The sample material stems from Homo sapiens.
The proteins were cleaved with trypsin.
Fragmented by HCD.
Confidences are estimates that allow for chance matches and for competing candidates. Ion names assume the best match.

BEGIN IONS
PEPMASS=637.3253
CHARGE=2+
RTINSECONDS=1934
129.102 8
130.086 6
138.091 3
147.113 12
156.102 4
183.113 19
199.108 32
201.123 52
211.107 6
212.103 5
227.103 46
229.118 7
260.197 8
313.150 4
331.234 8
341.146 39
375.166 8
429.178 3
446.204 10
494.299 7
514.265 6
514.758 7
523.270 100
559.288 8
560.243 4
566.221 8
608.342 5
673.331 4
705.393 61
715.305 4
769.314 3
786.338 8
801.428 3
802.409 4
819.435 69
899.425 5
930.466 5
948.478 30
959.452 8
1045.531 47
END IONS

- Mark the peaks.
  523.270 y9^2, 819.435 y7, 705.393 y6, 201.123 a2, 1045.531 y9, 227.103 int. PE, 341.146 int. PEN, 199.108 int. PE-CO, 948.478 y8, 147.113 y1, 446.204 int. PNYA, 129.102 y1-H2O, 559.288 int. PNYAL, 260.197 y2, 331.234 y3, 375.166 int. PNY, 229.118 b2, 494.299 y4, 514.758 y9-NH3^2, 130.086 y1-NH3, 514.265 y9-H2O^2, 211.107 b2-H2O, 608.342 y5, 212.103 int. NP, 930.466 y8-H2O, 802.409 y7-NH3, 715.305 int. PENPNY

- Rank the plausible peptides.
  EVPENPNYALK (near certain, 99%)

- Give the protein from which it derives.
  WD repeat-containing protein 5B (WDR5B, Q86VZ2), residues 24 to 34.

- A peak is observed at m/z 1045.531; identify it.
  m/z 1045.531 corresponds to y9, i.e. the last 9 residues (PENPNYALK), charge 1+.